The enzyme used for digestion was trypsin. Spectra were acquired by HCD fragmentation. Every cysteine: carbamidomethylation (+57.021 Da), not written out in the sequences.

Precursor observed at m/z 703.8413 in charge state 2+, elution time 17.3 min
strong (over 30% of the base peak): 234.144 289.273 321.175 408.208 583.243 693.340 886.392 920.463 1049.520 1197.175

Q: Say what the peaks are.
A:
  234.144 y2
  321.175 y3
  408.208 y4
  583.243 b5-H2O
  693.340 y7
  886.392 b8
  920.463 y9
  1049.520 y10

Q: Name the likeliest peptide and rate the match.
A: NDKENIGDISSSK, very strong, 99%

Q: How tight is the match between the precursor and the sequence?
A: Expected m/z 703.8415; deviation -0.3 ppm.

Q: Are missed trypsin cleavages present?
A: The enzyme failed to cut after K3, giving a count of 1.

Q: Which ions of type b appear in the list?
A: b8.

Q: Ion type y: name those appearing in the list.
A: y2, y3, y4, y7, y9 and y10.